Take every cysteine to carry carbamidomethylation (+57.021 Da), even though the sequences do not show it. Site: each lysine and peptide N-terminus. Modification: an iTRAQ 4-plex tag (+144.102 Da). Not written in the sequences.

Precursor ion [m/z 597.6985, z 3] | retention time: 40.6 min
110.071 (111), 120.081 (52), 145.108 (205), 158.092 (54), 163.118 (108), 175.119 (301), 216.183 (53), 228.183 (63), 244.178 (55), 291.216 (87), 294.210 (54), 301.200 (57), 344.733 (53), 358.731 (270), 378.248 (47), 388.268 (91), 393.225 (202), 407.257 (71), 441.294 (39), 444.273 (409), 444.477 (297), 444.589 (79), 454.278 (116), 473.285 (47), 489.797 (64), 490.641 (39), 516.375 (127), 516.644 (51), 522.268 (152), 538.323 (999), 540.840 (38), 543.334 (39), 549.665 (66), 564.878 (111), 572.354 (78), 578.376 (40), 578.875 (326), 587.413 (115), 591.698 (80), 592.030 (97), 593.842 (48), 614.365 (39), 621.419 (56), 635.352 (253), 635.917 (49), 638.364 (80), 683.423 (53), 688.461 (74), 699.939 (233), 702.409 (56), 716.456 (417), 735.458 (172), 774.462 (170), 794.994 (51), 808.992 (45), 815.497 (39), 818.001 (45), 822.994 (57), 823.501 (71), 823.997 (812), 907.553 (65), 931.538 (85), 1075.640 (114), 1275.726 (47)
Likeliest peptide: VKAEPAKIEAFR, very strong, 99%
Modifications: only the fixed ones
Formula: C74[13C]9H139N20[15N]3O20
Precursor error: -2.4 ppm
Share of listed intensity explained: 63%
Cleavages seen: 11 of 11
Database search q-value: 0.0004
Protein match: Phosphoglycerate kinase 1 (PGK1, P00558)
Taxon: Homo sapiens
Order not shown by the fragments: none
Peak identities:
* 538.323 = y(8)²⁺
* 716.456 = b(4)
* 578.875 = b(7)²⁺
* 175.119 = y(1)
* 358.731 = b(4)²⁺
* 635.352 = y(5)
* 699.939 = b(9)²⁺
* 145.108 = tag ion
* 393.225 = y(3)
* 735.458 = b(10)²⁺
* 774.462 = y(11)²⁺
* 522.268 = y(4)
* 516.375 = b(2)
* 454.278 = y(6)²⁺
* 587.413 = b(3)
* 1075.640 = y(8)
* 592.030 = precursor-NH3³⁺
* 591.698 = precursor-H2O³⁺
* 638.364 = y(10)²⁺
* 688.461 = a(4)
* 407.257 = b(5)²⁺
* 907.553 = y(6)
* 489.797 = y(7)²⁺
* 244.178 = b(1)
* 294.210 = b(3)²⁺
* 158.092 = y(1)-NH3
* 216.183 = a(1)
* 683.423 = int PAKIE
* 120.081 = imm F
* 516.644 = y(11)³⁺
* 593.842 = y(9)-H2O²⁺
* 473.285 = int KAE
* 1275.726 = y(10)
* 808.992 = b(11)²⁺
* 441.294 = int PAK

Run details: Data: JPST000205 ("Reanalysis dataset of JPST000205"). Sampled organism(s): Homo sapiens. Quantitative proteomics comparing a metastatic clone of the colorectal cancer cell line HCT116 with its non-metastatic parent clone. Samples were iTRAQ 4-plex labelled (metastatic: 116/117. Experimental condition: strain: HCT116; material: cells; health: colorectal cancer; itraq mix: metastatic clone (116, 117) vs non-metastatic parent clone (114, 115). Protease for the digest: trypsin. Note that the instrument was LTQ Orbitrap Velos.